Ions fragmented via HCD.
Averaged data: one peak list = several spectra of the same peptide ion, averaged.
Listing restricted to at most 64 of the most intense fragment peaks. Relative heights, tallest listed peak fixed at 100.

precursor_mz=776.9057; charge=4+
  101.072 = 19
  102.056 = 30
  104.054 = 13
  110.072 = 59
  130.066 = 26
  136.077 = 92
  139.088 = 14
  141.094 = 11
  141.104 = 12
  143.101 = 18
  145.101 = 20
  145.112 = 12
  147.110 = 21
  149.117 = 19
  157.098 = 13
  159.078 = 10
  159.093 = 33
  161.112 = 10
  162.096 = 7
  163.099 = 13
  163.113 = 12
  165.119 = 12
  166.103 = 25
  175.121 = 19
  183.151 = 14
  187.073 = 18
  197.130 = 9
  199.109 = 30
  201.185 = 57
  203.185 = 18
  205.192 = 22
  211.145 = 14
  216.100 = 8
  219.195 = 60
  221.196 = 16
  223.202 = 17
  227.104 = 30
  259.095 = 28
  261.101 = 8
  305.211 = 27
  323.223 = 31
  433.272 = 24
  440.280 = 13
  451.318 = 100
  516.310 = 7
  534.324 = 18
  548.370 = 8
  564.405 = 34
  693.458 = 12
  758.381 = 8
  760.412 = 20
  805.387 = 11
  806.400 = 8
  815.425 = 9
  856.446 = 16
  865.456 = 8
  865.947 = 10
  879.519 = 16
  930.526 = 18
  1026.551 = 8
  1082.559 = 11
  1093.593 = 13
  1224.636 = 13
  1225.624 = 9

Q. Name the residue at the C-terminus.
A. K (lysine).

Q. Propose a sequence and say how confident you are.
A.
1. (+304.21)-QTPEIGYMPGHLTWYFGEELK(+304.21), 99%

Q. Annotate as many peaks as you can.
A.
* 451.318 = y1
* 136.077 = Y immonium
* 110.072 = H immonium
* 564.405 = y2
* 159.093 = W immonium
* 102.056 = E immonium
* 305.211 = whole tag
* 433.272 = b1
* 760.412 = b4
* 101.072 = Q immonium
* 534.324 = b2
* 930.526 = b6
* 879.519 = y5
* 1093.593 = b7
* 1224.636 = b8
* 104.054 = M immonium
* 693.458 = y3
* 865.947 = b13²⁺ 13C
* 1225.624 = b8 13C
* 758.381 = b11²⁺
* 865.456 = b13²⁺
* 806.400 = b12-NH3²⁺
* 516.310 = b2-H2O

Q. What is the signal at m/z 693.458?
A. mz=693.458; ion=y3; description=the last 3 residues (ELK), charge 1+

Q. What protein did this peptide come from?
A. Protein/nucleic acid deglycase 1 (hchA, P31658), residues 216 to 236.